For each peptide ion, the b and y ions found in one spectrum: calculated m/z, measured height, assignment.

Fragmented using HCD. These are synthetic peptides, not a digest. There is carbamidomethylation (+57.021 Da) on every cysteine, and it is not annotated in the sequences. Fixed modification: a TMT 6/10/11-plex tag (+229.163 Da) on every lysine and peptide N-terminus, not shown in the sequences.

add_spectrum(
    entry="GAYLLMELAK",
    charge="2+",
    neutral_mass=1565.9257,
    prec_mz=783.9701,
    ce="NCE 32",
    peaks=[
    (287.19,19,"b1"),
    (358.23,50,"b2"),
    (376.28,80,"y1"),
    (447.31,60,"y2"),
    (521.29,70,"b3"),
    (560.40,64,"y3"),
    (634.38,90,"b4"),
    (689.44,53,"y4"),
    (747.46,100,"b5"),
    (820.48,88,"y5"),
    (878.50,49,"b6"),
    (933.56,80,"y6"),
    (1007.54,78,"b7"),
    (1046.65,43,"y7"),
    (1120.63,52,"b8"),
    (1191.66,40,"b9"),
    (1209.71,41,"y8"),
    (1280.75,11,"y9")
]
)

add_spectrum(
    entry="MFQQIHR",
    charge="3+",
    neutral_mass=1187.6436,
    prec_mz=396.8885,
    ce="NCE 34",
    peaks=[
    (156.59,16,"y2++"),
    (175.12,59,"y1"),
    (213.13,5,"y3++"),
    (312.18,78,"y2"),
    (361.21,100,"b1"),
    (425.26,53,"y3"),
    (508.28,76,"b2"),
    (553.32,28,"y4"),
    (636.34,39,"b3"),
    (681.38,3,"y5"),
    (764.40,10,"b4")
]
)

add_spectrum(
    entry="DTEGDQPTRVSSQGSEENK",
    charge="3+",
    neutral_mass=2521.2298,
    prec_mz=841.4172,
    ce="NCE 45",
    peaks=[
    (310.18,2,"y3++"),
    (345.20,46,"b1"),
    (376.28,26,"y1"),
    (446.24,14,"b2"),
    (490.32,19,"y2"),
    (575.29,27,"b3"),
    (615.30,4,"b9++"),
    (619.36,15,"y3"),
    (632.31,15,"b4"),
    (747.34,100,"b5"),
    (824.43,2,"y13++"),
    (844.41,2,"b14++"),
    (875.39,44,"b6"),
    (888.46,10,"y14++"),
    (892.46,14,"y6"),
    (952.45,2,"b16++"),
    (972.45,2,"b7"),
    (1020.52,3,"y7"),
    (1073.49,5,"b8"),
    (1107.55,4,"y8"),
    (1194.58,12,"y9"),
    (1293.65,3,"y10")
]
)

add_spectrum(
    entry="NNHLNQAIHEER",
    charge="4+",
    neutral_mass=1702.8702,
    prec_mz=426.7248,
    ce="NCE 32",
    peaks=[
    (175.12,23,"y1"),
    (285.64,58,"y4++"),
    (298.16,44,"b3++"),
    (304.16,40,"y2"),
    (342.18,6,"y5++"),
    (344.21,15,"b1"),
    (354.70,18,"b4++"),
    (377.70,4,"y6++"),
    (411.72,57,"b5++"),
    (416.21,6,"y10+++"),
    (424.57,2,"b9+++"),
    (433.20,73,"y3"),
    (441.73,4,"y7++"),
    (458.26,84,"b2"),
    (467.58,1,"b10+++"),
    (475.75,85,"b6++"),
    (498.75,18,"y8++"),
    (510.59,1,"b11+++"),
    (511.27,51,"b7++"),
    (555.29,8,"y9++"),
    (567.81,4,"b8++"),
    (570.26,100,"y4"),
    (595.32,43,"b3"),
    (683.35,30,"y5"),
    (708.40,8,"b4"),
    (754.38,31,"y6"),
    (765.39,2,"b11++"),
    (822.44,4,"b5"),
    (882.44,6,"y7"),
    (996.49,3,"y8"),
    (1021.54,1,"b7")
]
)

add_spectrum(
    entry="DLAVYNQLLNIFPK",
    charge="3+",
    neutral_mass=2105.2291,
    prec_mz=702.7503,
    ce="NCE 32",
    peaks=[
    (237.17,6,"y2++"),
    (310.70,2,"y3++"),
    (376.28,23,"y1"),
    (458.28,2,"b2"),
    (473.33,100,"y2"),
    (529.32,11,"b3"),
    (620.40,65,"y3"),
    (628.39,63,"b4"),
    (733.48,11,"y4"),
    (791.45,31,"b5"),
    (847.52,26,"y5"),
    (905.49,14,"b6"),
    (960.61,13,"y6"),
    (1033.55,31,"b7"),
    (1073.69,1,"y7"),
    (1146.64,13,"b8"),
    (1259.72,4,"b9"),
    (1373.76,3,"b10")
]
)

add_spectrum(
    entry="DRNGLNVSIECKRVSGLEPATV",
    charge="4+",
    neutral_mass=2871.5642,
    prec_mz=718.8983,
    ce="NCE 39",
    peaks=[
    (118.09,8,"y1"),
    (219.13,25,"y2"),
    (251.15,5,"b2++"),
    (308.17,3,"b3++"),
    (336.68,2,"b4++"),
    (345.20,100,"b1"),
    (387.22,3,"y4"),
    (393.23,2,"b5++"),
    (450.25,7,"b6++"),
    (499.78,4,"b7++"),
    (543.30,10,"b8++"),
    (599.84,3,"b9++"),
    (615.34,20,"b3"),
    (664.36,14,"b10++"),
    (667.71,3,"b13+++"),
    (696.72,2,"y17+++"),
    (734.41,2,"y18+++"),
    (748.75,7,"b16+++"),
    (773.43,3,"y12++"),
    (785.45,2,"b5"),
    (786.44,8,"b17+++"),
    (829.46,18,"b18+++"),
    (843.47,2,"y21+++"),
    (861.81,7,"b19+++"),
    (885.49,5,"b20+++"),
    (899.49,2,"b6"),
    (998.56,2,"b7"),
    (1243.68,2,"b18++")
]
)

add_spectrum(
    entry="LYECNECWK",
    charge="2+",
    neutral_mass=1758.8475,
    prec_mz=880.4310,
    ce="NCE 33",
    peaks=[
    (343.25,100,"b1"),
    (376.28,73,"y1"),
    (506.32,45,"b2"),
    (562.36,36,"y2"),
    (563.25,2,"y6++"),
    (635.36,48,"b3"),
    (722.39,47,"y3"),
    (795.39,14,"b4"),
    (851.43,19,"y4"),
    (909.43,19,"b5"),
    (965.47,19,"y5"),
    (1038.48,25,"b6"),
    (1125.50,28,"y6"),
    (1198.51,19,"b7"),
    (1254.54,21,"y7"),
    (1384.59,6,"b8"),
    (1417.61,26,"y8")
]
)

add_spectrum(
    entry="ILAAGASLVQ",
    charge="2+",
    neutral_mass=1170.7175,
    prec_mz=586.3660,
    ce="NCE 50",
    peaks=[
    (147.08,85,"y1"),
    (246.14,16,"y2"),
    (343.25,100,"b1"),
    (456.34,83,"b2"),
    (527.38,96,"b3"),
    (598.41,56,"b4"),
    (655.43,97,"b5"),
    (726.47,40,"b6"),
    (813.50,15,"b7")
]
)

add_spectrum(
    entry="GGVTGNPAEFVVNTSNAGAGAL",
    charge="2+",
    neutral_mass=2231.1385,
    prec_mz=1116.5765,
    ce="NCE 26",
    peaks=[
    (260.16,6,"y3"),
    (388.22,16,"y5"),
    (443.28,11,"b3"),
    (459.26,12,"y6"),
    (544.33,11,"b4"),
    (573.30,7,"y7"),
    (601.35,7,"b5"),
    (715.39,55,"b6"),
    (812.45,7,"b7"),
    (875.42,9,"y10"),
    (883.48,30,"b8"),
    (974.49,10,"y11"),
    (1012.53,60,"b9"),
    (1159.59,52,"b10"),
    (1258.66,93,"b11"),
    (1357.73,100,"b12"),
    (1471.77,26,"b13"),
    (1572.82,14,"b14"),
    (1659.85,10,"b15"),
    (1773.90,9,"b16"),
    (1844.93,8,"b17")
]
)

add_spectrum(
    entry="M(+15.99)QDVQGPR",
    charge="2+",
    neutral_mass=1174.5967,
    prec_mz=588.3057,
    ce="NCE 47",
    peaks=[
    (175.12,100,"y1"),
    (272.17,44,"y2"),
    (329.19,38,"y3"),
    (457.25,48,"y4"),
    (620.29,45,"b3"),
    (671.35,47,"y6"),
    (799.41,49,"y7")
]
)

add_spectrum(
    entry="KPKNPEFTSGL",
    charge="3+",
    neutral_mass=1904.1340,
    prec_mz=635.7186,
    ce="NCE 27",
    peaks=[
    (132.10,35,"y1"),
    (189.12,47,"y2"),
    (276.16,40,"y3"),
    (294.22,100,"b1++"),
    (377.20,16,"y4"),
    (521.37,19,"b3++"),
    (524.27,10,"y5"),
    (578.39,74,"b4++"),
    (587.43,31,"b1"),
    (659.86,15,"y10++"),
    (691.44,55,"b6++"),
    (750.37,13,"y7"),
    (764.98,47,"b7++"),
    (815.50,45,"b8++"),
    (859.02,18,"b9++"),
    (887.53,16,"b10++"),
    (1318.72,8,"y10")
]
)

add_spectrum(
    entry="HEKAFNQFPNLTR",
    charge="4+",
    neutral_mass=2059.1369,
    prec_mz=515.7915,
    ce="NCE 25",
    peaks=[
    (175.12,1,"y1"),
    (276.17,1,"y2"),
    (300.68,22,"y5++"),
    (308.86,2,"b4+++"),
    (357.88,1,"b5+++"),
    (374.21,3,"y6++"),
    (389.25,2,"y3"),
    (395.90,12,"b6+++"),
    (427.27,2,"b3++"),
    (438.58,66,"b7+++"),
    (462.79,5,"b4++"),
    (487.61,14,"b8+++"),
    (503.29,6,"y4"),
    (536.32,7,"b5++"),
    (593.34,20,"b6++"),
    (600.35,100,"y5"),
    (657.37,66,"b7++"),
    (730.91,16,"b8++"),
    (747.41,7,"y6"),
    (875.47,1,"y7")
]
)

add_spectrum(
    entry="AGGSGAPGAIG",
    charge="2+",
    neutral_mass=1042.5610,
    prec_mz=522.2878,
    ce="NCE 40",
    peaks=[
    (189.12,14,"y2"),
    (301.21,6,"b1"),
    (358.23,2,"b2"),
    (414.23,8,"y5"),
    (415.25,5,"b3"),
    (502.28,15,"b4"),
    (559.30,54,"b5"),
    (629.33,3,"y8"),
    (630.34,100,"b6"),
    (727.39,2,"b7"),
    (784.42,39,"b8"),
    (855.45,23,"b9")
]
)

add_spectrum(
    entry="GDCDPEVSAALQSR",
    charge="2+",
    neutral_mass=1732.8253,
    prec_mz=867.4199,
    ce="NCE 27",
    peaks=[
    (175.12,5,"y1"),
    (262.15,2,"y2"),
    (287.19,2,"b1"),
    (390.21,2,"y3"),
    (402.22,18,"b2"),
    (503.29,2,"y4"),
    (562.25,3,"b3"),
    (574.33,2,"y5"),
    (645.37,1,"y6"),
    (677.28,100,"b4"),
    (732.40,4,"y7"),
    (831.47,7,"y8"),
    (903.37,8,"b6"),
    (1002.44,4,"b7"),
    (1057.56,69,"y10"),
    (1089.47,2,"b8"),
    (1160.51,2,"b9"),
    (1172.59,1,"y11"),
    (1231.55,2,"b10"),
    (1332.62,5,"y12"),
    (1344.63,2,"b11")
]
)